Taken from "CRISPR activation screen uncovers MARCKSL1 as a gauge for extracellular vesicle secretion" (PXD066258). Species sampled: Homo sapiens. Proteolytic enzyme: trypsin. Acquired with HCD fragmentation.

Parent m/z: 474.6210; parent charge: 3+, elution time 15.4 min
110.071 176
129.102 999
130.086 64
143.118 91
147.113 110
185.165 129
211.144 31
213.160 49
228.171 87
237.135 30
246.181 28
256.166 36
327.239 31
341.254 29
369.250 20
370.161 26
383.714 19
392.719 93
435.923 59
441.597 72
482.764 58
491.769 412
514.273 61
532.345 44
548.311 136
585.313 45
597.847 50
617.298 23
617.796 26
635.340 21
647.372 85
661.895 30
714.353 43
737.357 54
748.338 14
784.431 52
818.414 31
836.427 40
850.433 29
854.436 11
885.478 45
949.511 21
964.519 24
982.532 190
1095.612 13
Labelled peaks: y1 at 147.113, y2 at 246.181, y5 at 532.345, y6 at 647.372, y7 at 784.431, y7++ at 392.719, y8 at 885.478, y9 at 982.532, y9++ at 491.769, y10 at 1095.612, y10++ at 548.311, y11++ at 597.847, y12++ at 661.895, y12+++ at 441.597, b2 at 228.171, b3 at 327.239, y1-H2O at 129.102, y1-NH3 at 130.086, y7-H2O++ at 383.714, y9-H2O at 964.519, y9-H2O++ at 482.764, b2-NH3 at 211.144, int(VL-CO) at 185.165, int(VL) at 213.160, int(KVL) at 341.254, imm H at 110.071
Candidate: VKVLPTHDASKVK [99%]
PTMs: none; Molecular formula: C64H112N18O18; Matched intensity: 82%; Cleavages seen: 10 of 12; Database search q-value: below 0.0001; Protein: Filamin-A (FLNA, P21333); Order not shown by the fragments: A9-K11